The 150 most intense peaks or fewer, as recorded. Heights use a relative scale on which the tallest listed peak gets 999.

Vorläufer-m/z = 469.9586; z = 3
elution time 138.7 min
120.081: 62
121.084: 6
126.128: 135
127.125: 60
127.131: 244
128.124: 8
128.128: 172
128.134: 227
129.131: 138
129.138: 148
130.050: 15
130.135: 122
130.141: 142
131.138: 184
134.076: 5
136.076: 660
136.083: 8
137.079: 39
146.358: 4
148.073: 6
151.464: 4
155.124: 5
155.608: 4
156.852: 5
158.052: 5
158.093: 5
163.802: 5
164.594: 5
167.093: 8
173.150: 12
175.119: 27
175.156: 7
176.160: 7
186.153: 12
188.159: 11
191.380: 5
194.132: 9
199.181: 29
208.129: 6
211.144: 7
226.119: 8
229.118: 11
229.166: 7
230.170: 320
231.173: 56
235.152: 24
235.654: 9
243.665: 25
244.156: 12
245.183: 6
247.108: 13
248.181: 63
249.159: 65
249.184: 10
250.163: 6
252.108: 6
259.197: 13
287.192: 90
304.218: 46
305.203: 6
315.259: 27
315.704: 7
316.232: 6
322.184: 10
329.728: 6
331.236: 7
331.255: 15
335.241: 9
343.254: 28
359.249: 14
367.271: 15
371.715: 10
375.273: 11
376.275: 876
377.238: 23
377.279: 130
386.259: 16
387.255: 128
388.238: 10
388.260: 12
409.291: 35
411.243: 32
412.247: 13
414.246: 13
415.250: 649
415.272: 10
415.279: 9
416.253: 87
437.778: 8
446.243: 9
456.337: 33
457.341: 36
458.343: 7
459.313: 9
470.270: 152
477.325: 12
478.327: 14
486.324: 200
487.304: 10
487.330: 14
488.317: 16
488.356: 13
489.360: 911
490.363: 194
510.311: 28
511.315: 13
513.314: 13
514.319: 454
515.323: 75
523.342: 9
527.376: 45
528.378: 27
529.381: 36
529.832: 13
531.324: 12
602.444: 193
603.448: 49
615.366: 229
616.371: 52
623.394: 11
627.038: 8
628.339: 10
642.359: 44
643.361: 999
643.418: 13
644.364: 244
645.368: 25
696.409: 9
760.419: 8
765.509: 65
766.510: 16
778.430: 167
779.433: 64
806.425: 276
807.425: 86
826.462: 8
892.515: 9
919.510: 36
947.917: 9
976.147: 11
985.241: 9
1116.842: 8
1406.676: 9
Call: (tmt)-GQVEYLLK(tmt) [0.99]
Modified residues: a TMT 6/10/11-plex tag on the N-terminus and a TMT 6/10/11-plex tag on K8
Formula: C60[13C]8H112N12[15N]2O17
Calculated mass: 1406.8539 Da
Matched intensity: 85%
Bond coverage: 7 of 7
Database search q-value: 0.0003
Protein's organism: Homo sapiens
Measured neutral mass: 1406.854 Da
Order not shown by the fragments: none
Marked peaks:
* 126.128 = tag reporter
* 127.125 = tag reporter
* 127.131 = tag reporter
* 128.124 = tag reporter
* 128.128 = tag reporter
* 128.134 = tag reporter
* 129.131 = tag reporter
* 129.138 = tag reporter
* 130.135 = tag reporter
* 130.141 = tag reporter
* 131.138 = tag reporter
* 136.076 = imm. Y
* 137.079 = imm. Y isotope
* 229.118 = internal VE
* 230.170 = intact tag
* 231.173 = intact tag isotope
* 245.183 = y2^2
* 259.197 = a1
* 287.192 = b1
* 359.249 = y1-NH3
* 376.275 = y1
* 377.279 = y1 isotope
* 387.255 = a2
* 388.260 = a2 isotope
* 415.250 = b2
* 416.253 = b2 isotope
* 486.324 = a3
* 487.330 = a3 isotope
* 489.360 = y2
* 490.363 = y2 isotope
* 514.319 = b3
* 515.323 = b3 isotope
* 602.444 = y3
* 603.448 = y3 isotope
* 615.366 = a4
* 616.371 = a4 isotope
* 643.361 = b4
* 644.364 = b4 isotope
* 645.368 = b4 2nd isotope
* 765.509 = y4
* 766.510 = y4 isotope
* 778.430 = a5
* 779.433 = a5 isotope
* 806.425 = b5
* 807.425 = b5 isotope
* 919.510 = b6

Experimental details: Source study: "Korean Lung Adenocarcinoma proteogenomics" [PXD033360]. Organism of origin: Homo sapiens. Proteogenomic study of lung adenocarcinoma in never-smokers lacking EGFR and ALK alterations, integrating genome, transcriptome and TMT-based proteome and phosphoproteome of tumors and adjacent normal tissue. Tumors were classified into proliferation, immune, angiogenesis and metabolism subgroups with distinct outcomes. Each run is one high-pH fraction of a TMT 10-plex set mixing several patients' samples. Conditions of this sample: material: lung tissue; clinical group: never-smoker lung adenocarcinoma without EGFR or ALK alteration; extract: tryptic peptides, high-pH reversed-phase fraction, global proteome; fraction: 6. Protease used: trypsin. MS2 spectra: HCD, acquired on Q Exactive.